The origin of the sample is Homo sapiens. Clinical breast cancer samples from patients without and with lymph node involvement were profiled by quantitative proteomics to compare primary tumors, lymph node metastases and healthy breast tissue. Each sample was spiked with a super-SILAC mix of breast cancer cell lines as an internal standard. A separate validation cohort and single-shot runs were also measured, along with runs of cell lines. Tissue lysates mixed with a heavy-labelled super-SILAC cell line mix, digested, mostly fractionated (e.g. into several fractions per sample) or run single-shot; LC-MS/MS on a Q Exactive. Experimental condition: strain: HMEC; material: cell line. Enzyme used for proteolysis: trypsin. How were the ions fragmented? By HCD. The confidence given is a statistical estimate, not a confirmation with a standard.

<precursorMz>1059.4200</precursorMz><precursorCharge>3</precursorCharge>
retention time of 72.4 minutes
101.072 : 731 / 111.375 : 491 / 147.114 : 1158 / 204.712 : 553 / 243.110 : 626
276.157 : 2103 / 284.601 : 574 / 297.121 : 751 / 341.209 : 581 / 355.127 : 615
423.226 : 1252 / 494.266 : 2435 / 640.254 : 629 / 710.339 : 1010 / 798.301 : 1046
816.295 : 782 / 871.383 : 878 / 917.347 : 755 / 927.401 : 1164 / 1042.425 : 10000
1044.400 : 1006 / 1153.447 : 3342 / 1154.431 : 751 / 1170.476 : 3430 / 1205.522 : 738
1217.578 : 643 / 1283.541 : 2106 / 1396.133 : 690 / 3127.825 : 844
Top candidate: EGQEENETC[+57.0215]SGGNEN[+0.9840]QELQDGC[+57.0215]SEAFEK
Est. probability: 30%
Also possible: EGQEENETC[+57.0215]SGGN[+0.9840]ENQELQDGC[+57.0215]SEAFEK (prob. 25%); EGQEENETC[+57.0215]SGGNENQELQDGC[+57.0215]SEAFEK at M+1 (prob. 15%); EGQEENETC[+57.0215]SGGNENQ[+0.9840]ELQDGC[+57.0215]SEAFEK (prob. 15%)
Protein: Elongation factor-like GTPase 1 (EFL1, Q7Z2Z2) | Residues: 913-940 | Protein's organism: Homo sapiens | Neutral mass: 3175.238 Da
Peaks accounted for, assuming the first: y1+ = 147.11; y2+ = 276.16; y3+ = 423.23; y4+ = 494.27; y6+ = 710.34; y8+ = 927.40; y9+ = 1042.43; y10+ = 1170.48; y11+ = 1283.54; b7+ = 816.30; b8+ = 917.35; y10-NH3+ = 1153.45; b3-H2O+ = 297.12; b7-H2O+ = 798.30; Q immonium = 101.07